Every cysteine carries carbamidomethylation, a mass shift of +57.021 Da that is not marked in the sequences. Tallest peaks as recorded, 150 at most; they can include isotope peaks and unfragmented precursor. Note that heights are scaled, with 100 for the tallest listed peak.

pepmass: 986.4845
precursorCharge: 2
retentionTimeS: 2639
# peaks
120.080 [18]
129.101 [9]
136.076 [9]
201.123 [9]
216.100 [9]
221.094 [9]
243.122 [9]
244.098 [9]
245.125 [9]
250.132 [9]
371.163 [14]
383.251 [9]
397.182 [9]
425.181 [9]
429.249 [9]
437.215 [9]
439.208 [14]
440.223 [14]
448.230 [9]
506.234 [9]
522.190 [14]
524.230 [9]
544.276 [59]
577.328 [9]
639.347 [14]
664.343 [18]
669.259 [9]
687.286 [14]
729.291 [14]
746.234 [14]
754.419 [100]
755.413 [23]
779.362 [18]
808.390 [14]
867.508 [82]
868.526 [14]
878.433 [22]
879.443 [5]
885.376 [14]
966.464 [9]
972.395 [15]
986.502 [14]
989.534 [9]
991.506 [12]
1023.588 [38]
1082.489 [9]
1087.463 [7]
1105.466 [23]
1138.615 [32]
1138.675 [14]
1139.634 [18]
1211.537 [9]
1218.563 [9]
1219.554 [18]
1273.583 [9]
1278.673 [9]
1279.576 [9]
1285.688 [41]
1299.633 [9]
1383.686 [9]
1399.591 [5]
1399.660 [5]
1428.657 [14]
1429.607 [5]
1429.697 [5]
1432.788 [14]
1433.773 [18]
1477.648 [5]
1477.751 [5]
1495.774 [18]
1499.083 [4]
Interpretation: GYFGDFFDGVLPLPANSR
Confidence: 0.90
Mods: none
Calculated monoisotopic mass: 1970.9527 Da
Mass error: +0.9 ppm
Bond coverage: 8 of 17
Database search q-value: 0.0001
Observed mass: 1970.954 Da
Stretches of unproven order: G1-Y2, F3-G4, D5-F6, G9-V10, P12-L13, P14-R18
Fragment annotation: y7 754.419, y8 867.508, y5 544.276, y12 1285.688, y10 1023.588, y11 1138.615, b10 1105.466, immonium F 120.080, y6-H2O 639.347, b6 687.286, b5-H2O 522.190, b13 1428.657, b6-H2O 669.259, immonium Y 136.076, b2 221.094, y2-NH3 245.125, b4 425.181, b11 1218.563, b10-H2O 1087.463

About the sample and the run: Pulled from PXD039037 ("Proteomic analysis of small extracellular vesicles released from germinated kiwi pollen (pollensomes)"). The sample under study is from Actinidia chinensis. Sample details: material: extracellular vesicles from pollen; treatment: germinated pollen; medium: germination medium (10% sucrose, boric acid, calcium nitrate). Protein digestion was performed with trypsin. Instrument used: TripleTOF 6600.